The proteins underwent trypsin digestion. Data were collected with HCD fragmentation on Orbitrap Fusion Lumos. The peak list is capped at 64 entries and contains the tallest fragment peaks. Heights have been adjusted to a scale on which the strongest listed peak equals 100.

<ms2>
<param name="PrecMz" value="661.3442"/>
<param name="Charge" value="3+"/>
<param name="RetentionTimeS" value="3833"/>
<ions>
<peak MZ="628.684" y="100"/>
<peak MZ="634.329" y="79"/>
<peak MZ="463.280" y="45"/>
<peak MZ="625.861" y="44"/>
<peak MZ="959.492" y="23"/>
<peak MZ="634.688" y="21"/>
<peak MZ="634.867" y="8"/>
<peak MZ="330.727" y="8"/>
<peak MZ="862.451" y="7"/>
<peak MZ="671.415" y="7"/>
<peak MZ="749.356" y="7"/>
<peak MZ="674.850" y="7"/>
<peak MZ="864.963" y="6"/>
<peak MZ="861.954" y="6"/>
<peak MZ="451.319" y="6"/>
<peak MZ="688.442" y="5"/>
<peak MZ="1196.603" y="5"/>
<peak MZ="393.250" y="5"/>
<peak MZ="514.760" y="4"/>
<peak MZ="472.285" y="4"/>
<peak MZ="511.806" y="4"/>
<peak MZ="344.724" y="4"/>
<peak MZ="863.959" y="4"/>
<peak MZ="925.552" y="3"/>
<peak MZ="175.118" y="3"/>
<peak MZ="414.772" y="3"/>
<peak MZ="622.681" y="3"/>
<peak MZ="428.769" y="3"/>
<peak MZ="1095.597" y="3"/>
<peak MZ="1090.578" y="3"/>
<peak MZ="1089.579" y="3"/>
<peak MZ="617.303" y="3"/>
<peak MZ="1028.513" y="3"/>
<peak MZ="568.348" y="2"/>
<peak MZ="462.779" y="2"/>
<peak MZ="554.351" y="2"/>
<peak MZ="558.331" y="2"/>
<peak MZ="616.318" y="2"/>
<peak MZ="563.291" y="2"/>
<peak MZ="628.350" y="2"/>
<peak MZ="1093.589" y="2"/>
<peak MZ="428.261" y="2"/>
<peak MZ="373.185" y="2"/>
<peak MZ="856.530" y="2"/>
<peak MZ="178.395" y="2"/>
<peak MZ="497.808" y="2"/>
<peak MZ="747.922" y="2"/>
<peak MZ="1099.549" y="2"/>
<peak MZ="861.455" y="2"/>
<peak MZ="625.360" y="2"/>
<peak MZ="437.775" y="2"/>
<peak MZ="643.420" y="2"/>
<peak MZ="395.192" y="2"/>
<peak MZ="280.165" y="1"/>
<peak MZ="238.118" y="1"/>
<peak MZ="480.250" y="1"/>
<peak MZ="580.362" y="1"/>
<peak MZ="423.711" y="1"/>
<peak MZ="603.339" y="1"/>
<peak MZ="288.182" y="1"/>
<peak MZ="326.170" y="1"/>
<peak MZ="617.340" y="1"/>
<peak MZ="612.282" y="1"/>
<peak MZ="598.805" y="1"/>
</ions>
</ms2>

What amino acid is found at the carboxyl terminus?
It is arginine (R).

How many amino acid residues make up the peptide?
15 residues long.

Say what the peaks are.
175.118 -> y1, 288.182 -> b3++, 326.170 -> int PID, 344.724 -> b4++, 373.185 -> y3-NH3, 393.250 -> b5++, 428.769 -> b6++, 463.280 -> b7-H3PO4++, 480.250 -> y8++, 511.806 -> b8-H3PO4++, 514.760 -> y9-H3PO4++, 558.331 -> b3-NH3, 568.348 -> b9-H3PO4++, 598.805 -> y11-H3PO4++, 616.318 -> y5-H2O, 617.303 -> y5-NH3, 617.340 -> b9++, 625.861 -> b10-H3PO4++, 628.684 -> p-H3PO4+++, 634.329 -> y5, 671.415 -> b4-NH3, 674.850 -> b10++, 688.442 -> b4, 747.922 -> b12-H3PO4++, 749.356 -> y6, 856.530 -> b6, 925.552 -> b7-H3PO4, 959.492 -> y8, 1028.513 -> y9-H3PO4, 1099.549 -> y10-H3PO4, 1196.603 -> y11-H3PO4

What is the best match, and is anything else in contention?
1) [TMTpro]-RGGIPAS[Phospho]PIDPFQSR - 99%

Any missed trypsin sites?
1 altogether: after R1.

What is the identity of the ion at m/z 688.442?
The annotation at m/z 688.442 is b4, which stands for the first 4 residues (RGGI), charge 1+.

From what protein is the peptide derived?
E3 ubiquitin-protein ligase TRIM47 (TRIM47, Q96LD4), residues 582 to 596.

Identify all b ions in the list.
b3, b4, b5, b6, b9 and b10.